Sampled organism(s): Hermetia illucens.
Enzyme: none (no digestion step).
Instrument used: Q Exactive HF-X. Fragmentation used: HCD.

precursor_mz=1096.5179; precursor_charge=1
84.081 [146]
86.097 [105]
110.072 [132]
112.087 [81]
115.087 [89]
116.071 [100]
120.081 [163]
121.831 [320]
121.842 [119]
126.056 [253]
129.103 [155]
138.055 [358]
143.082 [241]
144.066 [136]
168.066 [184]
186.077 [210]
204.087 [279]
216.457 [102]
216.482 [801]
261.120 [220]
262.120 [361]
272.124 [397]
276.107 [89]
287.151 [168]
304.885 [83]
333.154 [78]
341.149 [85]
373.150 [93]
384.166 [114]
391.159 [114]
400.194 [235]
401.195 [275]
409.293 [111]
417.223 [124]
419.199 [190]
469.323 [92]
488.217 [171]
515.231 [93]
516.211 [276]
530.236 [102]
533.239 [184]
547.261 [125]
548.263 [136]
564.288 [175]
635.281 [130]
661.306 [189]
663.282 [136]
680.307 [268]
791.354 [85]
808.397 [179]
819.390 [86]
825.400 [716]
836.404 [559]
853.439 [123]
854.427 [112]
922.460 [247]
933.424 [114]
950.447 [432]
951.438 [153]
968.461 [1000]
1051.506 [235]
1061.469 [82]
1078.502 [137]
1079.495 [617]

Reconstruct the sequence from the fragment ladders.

From precursor m/z 1096.5179 and charge 1+, the neutral mass comes to 1095.511 Da.

The y ions, taken from the C-terminus, build up from water plus a proton (19.018):
y2 261.120: +242.102 = a gap that could be N + Q
y3 417.223: +156.103 = R
y4 564.288: +147.065 = F
y6 825.400: +261.112 = a gap that could be F + N
Between the last y ion and the whole peptide (MH+): 271.12 = a gap that could be D + R

b ladder, read from the N-terminal end, beginning with a proton (1.007):
b2 143.082: +142.075 = possibly A + A
b3 272.124: +129.042 = E
b4 419.199: +147.075 = F
b5 533.239: +114.040 = N
b6 680.307: +147.068 = F
b7 836.404: +156.097 = R
b8 950.447: +114.043 = N
From the final b ion to the full peptide (MH+, water subtracted): 128.06 = Q

Sequence with mass gaps: {142.075}EFNFRNQ.

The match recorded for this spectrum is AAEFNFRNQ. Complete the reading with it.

Gap 142.075 -> AA (142.074)
The peptide's calculated mass is 1095.510 Da.

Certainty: confident, 99%
Peaks accounted for:
y2	261.12
y3	417.22
y4	564.29
y6	825.40
b2	143.08
b3	272.12
b4	419.20
b5	533.24
b6	680.31
b7	836.40
b8	950.45
y4-NH3	547.26
y5-NH3	661.31
b5-H2O	515.23
b5-NH3	516.21
b6-NH3	663.28
b8-NH3	933.42
a2	115.09
a8	922.46
precursor-H2O	1078.50
precursor-NH3	1079.50
int FN	262.12
int EFN-H2O	373.15
int EFN	391.16
immonium R-NH3	112.09
immonium F	120.08